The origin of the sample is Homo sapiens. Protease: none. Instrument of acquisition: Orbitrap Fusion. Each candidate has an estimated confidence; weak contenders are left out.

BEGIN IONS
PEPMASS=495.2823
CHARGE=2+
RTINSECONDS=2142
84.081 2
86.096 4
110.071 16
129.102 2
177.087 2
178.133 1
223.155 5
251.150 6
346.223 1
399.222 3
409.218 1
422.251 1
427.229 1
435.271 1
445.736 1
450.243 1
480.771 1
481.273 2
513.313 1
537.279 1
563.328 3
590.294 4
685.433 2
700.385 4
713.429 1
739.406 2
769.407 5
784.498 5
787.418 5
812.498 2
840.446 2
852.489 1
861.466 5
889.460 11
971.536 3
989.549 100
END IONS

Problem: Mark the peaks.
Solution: 86.096 = imm(L/I), 110.071 = imm(H), 223.155 = a2, 251.150 = b2, 346.223 = b3-H2O, 409.218 = y4-H2O, 427.229 = y4, 435.271 = b4, 450.243 = int(IAQH), 537.279 = y5-H2O, 563.328 = b5, 700.385 = b6, 739.406 = y7, 769.407 = b7-H2O, 787.418 = b7, 840.446 = b8-H2O, 852.489 = y8, 989.549 = parent

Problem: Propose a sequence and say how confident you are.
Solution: HLIAQHSAI
Confidence: 0.99
Other possibilities: none in contention